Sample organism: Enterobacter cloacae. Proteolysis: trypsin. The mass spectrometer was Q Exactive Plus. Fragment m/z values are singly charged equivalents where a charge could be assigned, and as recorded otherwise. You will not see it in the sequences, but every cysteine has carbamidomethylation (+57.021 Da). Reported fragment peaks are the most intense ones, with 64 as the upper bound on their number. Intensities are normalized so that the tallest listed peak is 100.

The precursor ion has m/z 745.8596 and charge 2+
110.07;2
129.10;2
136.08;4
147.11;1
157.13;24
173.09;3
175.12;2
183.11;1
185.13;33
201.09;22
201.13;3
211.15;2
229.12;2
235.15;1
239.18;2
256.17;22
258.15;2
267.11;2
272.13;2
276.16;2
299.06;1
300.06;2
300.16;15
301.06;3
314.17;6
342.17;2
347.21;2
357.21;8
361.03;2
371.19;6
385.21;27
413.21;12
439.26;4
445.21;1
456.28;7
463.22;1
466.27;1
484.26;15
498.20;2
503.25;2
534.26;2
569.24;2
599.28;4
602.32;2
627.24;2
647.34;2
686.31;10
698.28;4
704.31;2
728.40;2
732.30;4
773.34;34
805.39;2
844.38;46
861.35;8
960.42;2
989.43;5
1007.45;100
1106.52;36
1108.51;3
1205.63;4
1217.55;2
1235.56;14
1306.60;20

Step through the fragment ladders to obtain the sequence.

Precursor m/z 745.8596 at 2+ works out to 1489.705 Da neutral mass.

y ladder as read from the C-terminus, with water plus a proton (19.018) as the base:
y1 147.11: +128.09 = K
y2 276.16: +129.05 = E
y3 413.21: +137.05 = H
y4 484.26: +71.05 = A
y5 599.28: +115.02 = D
y6 686.31: +87.03 = S
y7 773.34: +87.03 = S
y8 844.38: +71.04 = A
y9 1007.45: +163.07 = Y
y10 1106.52: +99.07 = V
y11 1235.56: +129.04 = E
y12 1306.60: +71.04 = A
From the end of the y ladder to the whole peptide (MH+): 184.11 = a gap (could be A + L/I, in either order)

b-ion series, N-terminus onward, starting at 1.007 (a proton):
b2 185.13: +184.12 = a gap (could be A + L/I, in either order)
b3 256.17: +71.04 = A
b4 385.21: +129.04 = E
b6 647.34: +262.13 = a gap (could be V + Y, in either order)

Putting the steps together: (184.12 Da)AEVYASSDAHEK. This is not a full sequence.

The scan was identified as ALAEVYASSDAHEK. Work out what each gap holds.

The gap of 184.12 is AL, calculated 184.121.
Calculated mass 1489.705 Da; observed 1489.705 Da.

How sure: almost certain, 99%
Ions assigned: 110.07 imm H, 129.10 y1-H2O, 136.08 imm Y, 147.11 y1, 157.13 a2, 173.09 internal AE-CO, 185.13 b2, 201.09 internal AE, 201.13 internal EV-CO, 229.12 internal EV, 256.17 b3, 258.15 y2-H2O, 267.11 internal HE, 276.16 y2, 300.16 internal AEV, 314.17 internal LAE, 357.21 a4, 385.21 b4, 413.21 y3, 463.22 internal AEVY, 466.27 b5-H2O, 484.26 y4, 599.28 y5, 647.34 b6, 686.31 y6, 773.34 y7, 844.38 y8, 989.43 y9-H2O, 1007.45 y9, 1106.52 y10, 1217.55 y11-H2O, 1235.56 y11, 1306.60 y12